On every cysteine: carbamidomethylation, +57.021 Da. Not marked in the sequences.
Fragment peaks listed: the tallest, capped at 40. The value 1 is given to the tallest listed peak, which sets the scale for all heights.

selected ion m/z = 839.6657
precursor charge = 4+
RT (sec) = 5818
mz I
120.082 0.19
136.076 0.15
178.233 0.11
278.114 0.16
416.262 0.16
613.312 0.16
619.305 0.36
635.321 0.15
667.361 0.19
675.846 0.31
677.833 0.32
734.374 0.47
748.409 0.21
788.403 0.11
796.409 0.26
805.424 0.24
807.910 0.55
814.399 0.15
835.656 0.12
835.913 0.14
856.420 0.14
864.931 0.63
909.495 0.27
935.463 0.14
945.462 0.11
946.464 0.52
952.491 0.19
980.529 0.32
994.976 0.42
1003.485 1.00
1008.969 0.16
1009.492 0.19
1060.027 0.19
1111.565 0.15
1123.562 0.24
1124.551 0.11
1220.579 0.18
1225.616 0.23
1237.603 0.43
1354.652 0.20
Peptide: FPLYNLGFGNNLNYNFLENMALENHGLAR (0.75); alternatively PFLYNLGFGNNLNYNFLENMALENHGLAR (0.20)
Fragment ions (best match):
1003.49	y17++
864.93	y15++
807.91	y14++
946.46	y16++
734.37	y13++
1237.60	b11
994.98	y17-NH3++
980.53	y9
677.83	y12++
909.50	y8
796.41	y7
1123.56	b10
805.42	b7
1225.62	y11
748.41	b6
1354.65	y12
952.49	b8
120.08	immonium F
667.36	y6
1060.03	y18++
1220.58	b11-NH3
416.26	y4
278.11	YN internal
613.31	y11++
136.08	immonium Y
635.32	b5
1111.57	y10
856.42	y15-NH3++
935.46	b8-NH3
788.40	b7-NH3

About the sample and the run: Digestion enzyme: trypsin. Spectra were acquired by HCD fragmentation; the instrument was Orbitrap Fusion Lumos.